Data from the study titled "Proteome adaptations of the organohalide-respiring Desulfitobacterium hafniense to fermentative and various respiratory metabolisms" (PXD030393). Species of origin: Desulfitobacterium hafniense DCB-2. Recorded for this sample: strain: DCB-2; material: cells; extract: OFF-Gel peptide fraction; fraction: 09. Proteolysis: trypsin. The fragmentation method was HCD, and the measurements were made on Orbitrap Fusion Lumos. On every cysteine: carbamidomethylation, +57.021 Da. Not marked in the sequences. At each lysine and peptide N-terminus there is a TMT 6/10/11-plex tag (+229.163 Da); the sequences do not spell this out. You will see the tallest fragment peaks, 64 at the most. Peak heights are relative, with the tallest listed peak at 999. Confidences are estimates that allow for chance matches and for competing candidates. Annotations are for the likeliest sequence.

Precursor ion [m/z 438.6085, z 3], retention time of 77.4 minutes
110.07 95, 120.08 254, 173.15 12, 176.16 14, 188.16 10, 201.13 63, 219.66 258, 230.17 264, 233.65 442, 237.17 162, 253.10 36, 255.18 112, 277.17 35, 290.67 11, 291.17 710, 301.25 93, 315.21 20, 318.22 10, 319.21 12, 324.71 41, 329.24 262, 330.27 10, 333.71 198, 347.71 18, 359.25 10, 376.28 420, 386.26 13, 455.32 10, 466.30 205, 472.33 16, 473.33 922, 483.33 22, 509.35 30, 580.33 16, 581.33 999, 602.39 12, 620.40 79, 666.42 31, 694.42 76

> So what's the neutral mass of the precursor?
1312.804 Da, the result of (m/z minus 1.00728) times 3.

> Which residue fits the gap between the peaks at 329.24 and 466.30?
A residue mass of 137.06, that of histidine (H), matches the observed gap of 137.06.

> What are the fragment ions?
376.28 y1 | 473.33 y2 | 237.17 y2++ | 620.40 y3 | 329.24 b1 | 466.30 b2 | 233.65 b2++ | 581.33 b3 | 291.17 b3++ | 694.42 b4 | 347.71 b4++ | 359.25 y1-NH3 | 455.32 y2-H2O | 602.39 y3-H2O | 301.25 a1 | 666.42 a4 | 253.10 int(HD) | 110.07 imm(H) | 120.08 imm(F) | 230.17 intact tag

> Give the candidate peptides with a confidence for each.
#1 VHDIFPK (99%)

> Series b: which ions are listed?
b1, b2, b3 and b4.

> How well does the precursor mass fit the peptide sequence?
The calculated m/z equals 438.6042; accordingly, the error equals +9.7 ppm.